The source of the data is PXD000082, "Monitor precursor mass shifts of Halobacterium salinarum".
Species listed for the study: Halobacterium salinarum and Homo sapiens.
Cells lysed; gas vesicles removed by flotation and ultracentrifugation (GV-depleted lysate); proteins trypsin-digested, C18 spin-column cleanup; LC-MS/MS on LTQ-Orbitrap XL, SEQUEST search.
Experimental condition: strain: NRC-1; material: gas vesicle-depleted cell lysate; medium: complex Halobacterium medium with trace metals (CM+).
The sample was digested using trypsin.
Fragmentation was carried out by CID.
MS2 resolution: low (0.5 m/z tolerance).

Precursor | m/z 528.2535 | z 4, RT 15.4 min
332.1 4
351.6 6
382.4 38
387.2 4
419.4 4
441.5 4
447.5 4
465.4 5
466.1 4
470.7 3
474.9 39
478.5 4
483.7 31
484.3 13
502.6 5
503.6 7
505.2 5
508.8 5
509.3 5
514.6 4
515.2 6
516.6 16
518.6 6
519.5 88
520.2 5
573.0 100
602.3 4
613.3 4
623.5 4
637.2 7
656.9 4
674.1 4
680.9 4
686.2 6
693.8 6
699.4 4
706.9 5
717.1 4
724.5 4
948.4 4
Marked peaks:
  573.0 y10++
  382.4 y10+++
  680.9 y12++
  724.5 y13++
  509.3 b5
  474.9 b10-H2O++
  483.7 b10++ or y13+++
Possible identities:
- GSHLNPGSSEPAYTHADTIR (90%)
Modifications: none; Calculated monoisotopic mass: 2108.9875 Da; Mass error: -1.3 ppm; Backbone bonds with an ion: 4 of 19; Source protein: Probable sirohydrochlorin cobaltochelatase (cbiX, Q9HQM3); Position in protein: 10-29; Peptide ends: one end was not made by the enzyme; Order taken from the database: G1-N5, P6-G7, S9-E10, P11-R20